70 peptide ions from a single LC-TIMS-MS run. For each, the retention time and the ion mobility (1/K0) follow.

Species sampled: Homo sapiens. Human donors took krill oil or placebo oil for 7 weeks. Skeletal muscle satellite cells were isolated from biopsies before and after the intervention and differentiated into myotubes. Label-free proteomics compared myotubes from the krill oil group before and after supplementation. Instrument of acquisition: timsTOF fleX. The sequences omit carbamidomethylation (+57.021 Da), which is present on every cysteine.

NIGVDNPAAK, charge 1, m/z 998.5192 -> 1/K0 1.270, RT 12.3 min
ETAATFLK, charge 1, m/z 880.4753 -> 1/K0 1.249, RT 17.7 min
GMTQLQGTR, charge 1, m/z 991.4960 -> 1/K0 1.269, RT 10.1 min
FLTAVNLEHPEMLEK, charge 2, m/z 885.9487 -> 1/K0 1.055, RT 32.7 min
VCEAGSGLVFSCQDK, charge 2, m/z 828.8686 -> 1/K0 0.957, RT 22.5 min
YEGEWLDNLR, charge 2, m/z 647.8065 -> 1/K0 0.874, RT 30.6 min
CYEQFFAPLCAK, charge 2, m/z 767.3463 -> 1/K0 0.948, RT 36.7 min
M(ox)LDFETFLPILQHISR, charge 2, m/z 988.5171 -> 1/K0 1.072, RT 56.7 min
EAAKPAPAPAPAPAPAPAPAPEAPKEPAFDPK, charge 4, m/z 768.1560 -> 1/K0 0.972, RT 23.5 min
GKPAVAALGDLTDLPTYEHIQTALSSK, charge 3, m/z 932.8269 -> 1/K0 0.960, RT 42.5 min
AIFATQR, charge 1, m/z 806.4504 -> 1/K0 1.185, RT 12.9 min
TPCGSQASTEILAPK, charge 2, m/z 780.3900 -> 1/K0 0.961, RT 18.8 min
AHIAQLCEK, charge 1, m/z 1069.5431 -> 1/K0 1.272, RT 8.6 min
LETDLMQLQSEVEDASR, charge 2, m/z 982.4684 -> 1/K0 1.055, RT 40.1 min
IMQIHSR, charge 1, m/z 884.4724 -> 1/K0 1.246, RT 8.1 min
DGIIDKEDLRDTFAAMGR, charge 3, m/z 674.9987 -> 1/K0 0.856, RT 33.3 min
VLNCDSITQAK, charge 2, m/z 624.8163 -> 1/K0 0.853, RT 15.0 min
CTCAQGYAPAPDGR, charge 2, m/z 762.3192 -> 1/K0 0.918, RT 11.6 min
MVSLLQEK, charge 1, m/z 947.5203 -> 1/K0 1.274, RT 21.9 min
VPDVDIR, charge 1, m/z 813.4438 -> 1/K0 1.160, RT 16.9 min
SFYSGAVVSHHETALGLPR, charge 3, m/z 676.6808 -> 1/K0 0.879, RT 24.5 min
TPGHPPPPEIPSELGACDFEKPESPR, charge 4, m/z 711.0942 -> 1/K0 0.905, RT 27.5 min
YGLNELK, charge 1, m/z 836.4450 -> 1/K0 1.217, RT 17.4 min
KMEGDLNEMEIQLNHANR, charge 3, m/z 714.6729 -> 1/K0 0.881, RT 23.3 min
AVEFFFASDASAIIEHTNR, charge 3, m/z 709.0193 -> 1/K0 0.896, RT 45.7 min
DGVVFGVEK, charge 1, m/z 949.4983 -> 1/K0 1.273, RT 22.7 min
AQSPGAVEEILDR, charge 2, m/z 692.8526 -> 1/K0 0.899, RT 27.9 min
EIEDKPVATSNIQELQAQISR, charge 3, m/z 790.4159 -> 1/K0 0.862, RT 29.9 min
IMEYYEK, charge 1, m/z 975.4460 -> 1/K0 1.272, RT 14.0 min
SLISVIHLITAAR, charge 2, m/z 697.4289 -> 1/K0 0.931, RT 45.4 min
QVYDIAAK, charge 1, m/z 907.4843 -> 1/K0 1.268, RT 14.2 min
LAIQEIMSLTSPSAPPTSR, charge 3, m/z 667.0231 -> 1/K0 0.863, RT 45.3 min
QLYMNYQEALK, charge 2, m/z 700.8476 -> 1/K0 0.955, RT 27.1 min
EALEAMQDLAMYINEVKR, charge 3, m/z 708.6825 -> 1/K0 0.862, RT 49.3 min
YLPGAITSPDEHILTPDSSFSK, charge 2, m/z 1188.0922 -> 1/K0 1.200, RT 34.2 min
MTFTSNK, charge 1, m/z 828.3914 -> 1/K0 1.203, RT 9.4 min
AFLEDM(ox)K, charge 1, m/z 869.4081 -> 1/K0 1.199, RT 19.8 min
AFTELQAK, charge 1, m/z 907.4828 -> 1/K0 1.267, RT 14.6 min
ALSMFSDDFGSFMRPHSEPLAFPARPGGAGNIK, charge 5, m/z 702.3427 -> 1/K0 0.898, RT 43.2 min
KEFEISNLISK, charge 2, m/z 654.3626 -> 1/K0 0.873, RT 27.6 min
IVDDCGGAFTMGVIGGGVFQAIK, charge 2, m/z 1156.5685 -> 1/K0 1.145, RT 53.1 min
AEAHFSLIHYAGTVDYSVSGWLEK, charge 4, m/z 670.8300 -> 1/K0 0.870, RT 42.8 min
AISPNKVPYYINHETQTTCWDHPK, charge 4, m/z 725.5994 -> 1/K0 0.878, RT 23.8 min
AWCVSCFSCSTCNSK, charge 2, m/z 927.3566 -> 1/K0 1.009, RT 24.7 min
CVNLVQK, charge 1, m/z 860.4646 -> 1/K0 1.231, RT 11.0 min
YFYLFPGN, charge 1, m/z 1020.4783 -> 1/K0 1.274, RT 48.1 min
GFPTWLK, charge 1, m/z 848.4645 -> 1/K0 1.221, RT 30.4 min
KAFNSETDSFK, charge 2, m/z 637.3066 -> 1/K0 0.879, RT 18.2 min
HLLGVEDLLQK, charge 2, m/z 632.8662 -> 1/K0 0.888, RT 32.6 min
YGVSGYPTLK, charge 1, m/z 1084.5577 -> 1/K0 1.277, RT 21.3 min
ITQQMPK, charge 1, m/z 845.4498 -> 1/K0 1.222, RT 8.5 min
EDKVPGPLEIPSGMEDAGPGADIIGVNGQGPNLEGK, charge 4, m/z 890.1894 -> 1/K0 0.989, RT 44.9 min
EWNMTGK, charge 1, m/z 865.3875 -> 1/K0 1.199, RT 13.0 min
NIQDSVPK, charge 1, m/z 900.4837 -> 1/K0 1.256, RT 11.9 min
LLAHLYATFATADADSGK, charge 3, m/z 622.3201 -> 1/K0 0.860, RT 30.7 min
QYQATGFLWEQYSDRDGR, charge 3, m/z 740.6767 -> 1/K0 0.890, RT 31.0 min
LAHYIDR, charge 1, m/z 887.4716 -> 1/K0 1.248, RT 8.7 min
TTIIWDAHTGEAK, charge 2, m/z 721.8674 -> 1/K0 0.940, RT 18.8 min
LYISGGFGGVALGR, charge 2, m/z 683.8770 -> 1/K0 0.919, RT 36.5 min
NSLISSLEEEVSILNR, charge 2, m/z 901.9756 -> 1/K0 1.011, RT 55.7 min
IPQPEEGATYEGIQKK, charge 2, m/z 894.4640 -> 1/K0 1.067, RT 16.3 min
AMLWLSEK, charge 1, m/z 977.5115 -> 1/K0 1.273, RT 29.3 min
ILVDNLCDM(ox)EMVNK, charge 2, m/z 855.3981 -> 1/K0 0.997, RT 32.2 min
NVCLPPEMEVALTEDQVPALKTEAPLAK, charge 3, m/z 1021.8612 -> 1/K0 0.968, RT 47.2 min
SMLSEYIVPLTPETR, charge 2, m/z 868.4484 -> 1/K0 1.000, RT 43.5 min
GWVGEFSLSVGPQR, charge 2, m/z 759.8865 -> 1/K0 0.921, RT 38.4 min
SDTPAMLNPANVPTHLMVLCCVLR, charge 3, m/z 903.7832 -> 1/K0 0.925, RT 52.6 min
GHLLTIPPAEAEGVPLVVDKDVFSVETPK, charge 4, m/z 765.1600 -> 1/K0 0.935, RT 46.2 min
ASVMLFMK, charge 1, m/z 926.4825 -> 1/K0 1.275, RT 30.6 min
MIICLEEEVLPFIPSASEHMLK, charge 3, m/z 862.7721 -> 1/K0 1.024, RT 55.4 min